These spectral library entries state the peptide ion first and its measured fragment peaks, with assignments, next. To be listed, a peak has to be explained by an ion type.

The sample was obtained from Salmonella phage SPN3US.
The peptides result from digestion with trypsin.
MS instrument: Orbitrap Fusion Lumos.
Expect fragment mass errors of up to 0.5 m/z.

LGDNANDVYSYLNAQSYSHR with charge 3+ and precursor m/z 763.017
[136.1,100%] "imm Y"|[171.1,11%] "b2+"|
[175.1,15%] "y1+"|[286.1,11%] "b3+"|
[312.2,10%] "y2+"|[399.3,31%] "y3+"|
[454.2,17%] "b5-NH3+"|[481.9,11%] "y8++ or b9++"|
[562.2,12%] "y4+"|[649.3,43%] "y5+"|
[650.3,12%] "y5+ iso1"|[663.2,10%] "b12++ or y11++"|
[683.3,9%] "b7-NH3+"|[777.3,40%] "y6+"|
[778.3,14%] "y6+ iso1"|[799.3,10%] "b8+"|
[848.4,47%] "y7+"|[849.4,16%] "y7+ iso1"|
[851.9,7%] "y14++"|[909.2,14%] "y15++"|
[962.4,73%] "y8+ or b9+"|[1031.4,10%] "b10-H2O+"|
[1075.5,28%] "y9+"|[1076.5,14%] "y9+ iso1"|
[1087.8,8%] "y19++"
Confidence: very high

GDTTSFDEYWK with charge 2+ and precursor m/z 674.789
[120.1,10%] "imm F"|[129.1,13%] "y1-H2O+"|
[130.1,27%] "y1-NH3+"|[136.1,9%] "imm Y"|
[145.1,10%] "a2+"|[147.1,31%] "y1+"|
[159.1,21%] "imm W"|[173.1,21%] "b2+"|
[256.1,22%] "b3-H2O+"|[274.1,20%] "b3+"|
[315.2,7%] "y2-H2O+"|[316.2,10%] "y2-NH3+"|
[333.2,63%] "y2+"|[357.2,32%] "b4-H2O+"|
[444.2,11%] "b5-H2O+ or y6++"|[479.2,13%] "y3-NH3+"|
[496.3,30%] "y3+"|[625.3,29%] "y4+"|
[626.3,15%] "y4+ iso1"|[665.7,6%] "parent-H2O++"|
[740.3,36%] "y5+"|[741.1,8%] "y5+ iso1"|
[887.4,60%] "y6+"|[888.3,8%] "y6+ iso1"|
[974.3,100%] "y7+"|[975.4,10%] "y7+ iso1"|
[1075.4,36%] "y8+"
Confidence: very high

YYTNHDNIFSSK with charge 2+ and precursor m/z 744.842
[110.1,9%] "imm H"|[120.1,27%] "imm F"|
[129.1,44%] "y1-H2O+"|[147.2,38%] "y1+"|
[216.2,18%] "y2-H2O+"|[234.1,49%] "y2+"|
[299.1,100%] "a2+"|[321.3,51%] "y3+"|
[327.2,31%] "b2+"|[428.2,13%] "b3+"|
[450.2,7%] "y4-H2O+"|[468.2,43%] "y4+"|
[474.3,26%] "y8++"|[531.3,17%] "y9++"|
[564.3,10%] "y5-NH3+"|[573.0,21%] "y10-H2O++"|
[581.8,45%] "y10++"|[651.3,7%] "a5+"|
[679.3,11%] "b5+"|[695.4,36%] "y6+"|
[696.3,7%] "y6+ iso1"|[736.0,35%] "parent-H2O++"|
[794.3,11%] "b6+"|[810.4,34%] "y7+"|
[908.3,22%] "b7+"|[947.5,30%] "y8+"|
[1004.4,8%] "b8-NH3+"|[1021.5,19%] "b8+"|
[1061.5,17%] "y9+"|[1162.5,25%] "y10+"
Confidence: very high

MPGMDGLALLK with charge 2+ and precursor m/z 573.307
[147.3,27%] "y1+"|[201.3,61%] "a2+"|
[229.2,17%] "b2+"|[260.3,15%] "y2+"|
[286.2,15%] "b3+"|[427.3,11%] "y4-NH3+"|
[444.3,19%] "y4+"|[507.9,100%] "y10++"|
[564.4,12%] "parent-H2O++"|[614.4,17%] "y6+"|
[729.4,15%] "y7+"|[917.5,36%] "y9+"|
[1014.4,29%] "y10+"
Confidence: very high